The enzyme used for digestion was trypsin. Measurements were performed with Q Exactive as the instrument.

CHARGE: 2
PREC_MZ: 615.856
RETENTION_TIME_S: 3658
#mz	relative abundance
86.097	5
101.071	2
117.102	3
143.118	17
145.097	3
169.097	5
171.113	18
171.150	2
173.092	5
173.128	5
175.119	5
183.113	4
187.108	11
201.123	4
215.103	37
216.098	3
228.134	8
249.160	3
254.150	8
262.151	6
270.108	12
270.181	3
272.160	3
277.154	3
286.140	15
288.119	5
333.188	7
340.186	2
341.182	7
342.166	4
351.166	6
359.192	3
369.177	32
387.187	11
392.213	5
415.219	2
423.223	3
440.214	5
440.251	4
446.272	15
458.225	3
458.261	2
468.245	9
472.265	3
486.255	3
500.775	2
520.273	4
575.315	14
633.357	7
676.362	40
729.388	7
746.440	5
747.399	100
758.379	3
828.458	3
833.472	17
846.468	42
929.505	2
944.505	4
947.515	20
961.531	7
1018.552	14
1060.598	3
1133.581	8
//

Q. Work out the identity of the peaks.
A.
| m/z | ion |
|---|---|
| 392.213 | y4 |
| 520.273 | y5 |
| 633.357 | y6 |
| 746.440 | y7 |
| 833.472 | y8 |
| 961.531 | y9 |
| 1060.598 | y10 |
| 171.113 | b2 |
| 270.181 | b3 |
| 201.123 | y2-NH3 |
| 944.505 | y9-NH3 |
| 472.265 | y9-H2O++ |
| 468.245 | b5-NH3 |
| 143.118 | a2 |
| 86.097 | imm. L/I |
| 101.071 | imm. Q |

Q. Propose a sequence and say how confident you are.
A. AVVQSLLQSSAK
Confidence: secure, 99%
Competing matches: none in contention
Probable second peptide in the scan: VDATVATELASR, 2+, precursor 616.83. Ions: y1 175.119, b2 215.103, y2 262.151, b3 286.140, y3 333.188, b4 387.187, y4 446.272, b5 486.255, y5 575.315, y6 676.362, y7 747.399, y8 846.468, y9 947.515, y10 1018.552, y11 1133.581